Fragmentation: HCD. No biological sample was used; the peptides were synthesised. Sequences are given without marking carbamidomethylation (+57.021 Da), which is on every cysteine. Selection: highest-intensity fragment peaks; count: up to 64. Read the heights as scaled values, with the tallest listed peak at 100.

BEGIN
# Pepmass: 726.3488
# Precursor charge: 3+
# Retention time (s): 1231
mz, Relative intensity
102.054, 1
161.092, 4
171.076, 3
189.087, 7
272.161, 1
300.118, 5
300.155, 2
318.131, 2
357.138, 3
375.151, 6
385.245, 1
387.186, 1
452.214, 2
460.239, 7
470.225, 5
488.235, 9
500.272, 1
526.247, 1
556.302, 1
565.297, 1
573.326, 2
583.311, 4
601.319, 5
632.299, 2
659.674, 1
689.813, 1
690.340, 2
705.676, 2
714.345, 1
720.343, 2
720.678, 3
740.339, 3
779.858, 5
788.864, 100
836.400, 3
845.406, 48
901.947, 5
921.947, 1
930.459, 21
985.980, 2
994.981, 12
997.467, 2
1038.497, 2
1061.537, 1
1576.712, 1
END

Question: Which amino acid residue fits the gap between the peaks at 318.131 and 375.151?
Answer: Here the gap is 57.020, a match for glycine (G) with its residue mass of 57.021.

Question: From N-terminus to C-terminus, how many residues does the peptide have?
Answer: Residue count: 20.

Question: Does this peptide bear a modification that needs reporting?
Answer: No, nothing to report.

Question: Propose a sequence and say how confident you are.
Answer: TSEGIIPTDSDNEKGERNSK (prob. 0.99)

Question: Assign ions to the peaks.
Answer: 1061.537 [y9], 632.299 [y11²⁺], 689.813 [y12²⁺], 740.339 [y13²⁺], 1576.712 [y14], 788.864 [y14²⁺], 845.406 [y15²⁺], 901.947 [y16²⁺], 930.459 [y17²⁺], 994.981 [y18²⁺], 1038.497 [y19²⁺], 189.087 [b2], 318.131 [b3], 375.151 [b4], 488.235 [b5], 601.319 [b6], 779.858 [y14-H2O²⁺], 836.400 [y15-H2O²⁺], 921.947 [y17-NH3²⁺], 985.980 [y18-H2O²⁺], 171.076 [b2-H2O], 300.118 [b3-H2O], 357.138 [b4-H2O], 470.225 [b5-H2O], 583.311 [b6-H2O], 161.092 [a2], 460.239 [a5], 573.326 [a6], 720.343 [precursor-H2O³⁺], 720.678 [precursor-NH3³⁺], 300.155 [EGI internal], 387.186 [SEGI internal], 102.054 [immonium E]

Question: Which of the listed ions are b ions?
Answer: b2, b3, b4, b5 and b6.

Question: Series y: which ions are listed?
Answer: y9, y11, y12, y13, y14, y15, y16, y17, y18 and y19.

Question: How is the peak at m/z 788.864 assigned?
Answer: m/z 788.864 is due to y14²⁺, that is, the last 14 residues (PTDSDNEKGERNSK), charge 2+.